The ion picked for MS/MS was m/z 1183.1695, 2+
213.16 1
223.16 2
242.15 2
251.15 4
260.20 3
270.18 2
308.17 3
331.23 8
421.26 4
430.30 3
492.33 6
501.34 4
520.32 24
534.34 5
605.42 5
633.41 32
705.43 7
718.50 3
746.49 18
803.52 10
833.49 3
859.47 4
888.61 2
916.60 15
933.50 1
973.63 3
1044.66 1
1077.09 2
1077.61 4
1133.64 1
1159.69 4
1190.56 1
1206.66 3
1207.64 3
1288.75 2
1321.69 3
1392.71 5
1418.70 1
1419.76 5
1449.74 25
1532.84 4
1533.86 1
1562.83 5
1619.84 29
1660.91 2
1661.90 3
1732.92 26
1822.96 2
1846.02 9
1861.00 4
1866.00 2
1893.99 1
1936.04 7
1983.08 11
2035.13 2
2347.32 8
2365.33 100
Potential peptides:
#1 VIGLHILGLGADEMLQGFAVAIK (99%)
Mods: none; Calculated monoisotopic mass: 2364.3239 Da; Mass error: +0.2 ppm; Backbone bonds with an ion: 21 of 22; Protein match: Glutathione reductase (NEMVEDRAFT_v1g164144, A7RYC0); Species: Nematostella vectensis; Order not shown by the fragments: I22-K23
Identified fragments:
* 213.16 = b2
* 223.16 = LH-CO internal
* 242.15 = LQ internal
* 251.15 = LH internal
* 260.20 = y2
* 270.18 = b3
* 308.17 = GLH internal
* 331.23 = y3
* 421.26 = IGLH internal
* 430.30 = y4
* 492.33 = a5
* 501.34 = y5
* 520.32 = b5
* 605.42 = a6
* 633.41 = b6
* 705.43 = y7
* 718.50 = a7
* 746.49 = b7
* 803.52 = b8
* 833.49 = y8
* 859.47 = b17++
* 916.60 = b9
* 973.63 = b10
* 1044.66 = b11
* 1077.09 = y21++
* 1077.61 = y10
* 1133.64 = y22++
* 1159.69 = b12
* 1206.66 = y11
* 1321.69 = y12
* 1392.71 = y13
* 1419.76 = b14
* 1449.74 = y14
* 1532.84 = b15
* 1562.83 = y15
* 1619.84 = y16
* 1660.91 = b16
* 1661.90 = b16 isotope
* 1732.92 = y17
* 1846.02 = y18
* 1936.04 = b19
* 1983.08 = y19
* 2035.13 = b20
* 2365.33 = prec

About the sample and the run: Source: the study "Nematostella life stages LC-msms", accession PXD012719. Species: Nematostella vectensis. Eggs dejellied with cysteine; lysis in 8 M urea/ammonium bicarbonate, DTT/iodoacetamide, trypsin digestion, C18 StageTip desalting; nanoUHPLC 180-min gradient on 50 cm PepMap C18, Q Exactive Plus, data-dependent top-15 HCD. The digesting enzyme was trypsin. Charge deconvolution was applied to those fragments whose charge was readable.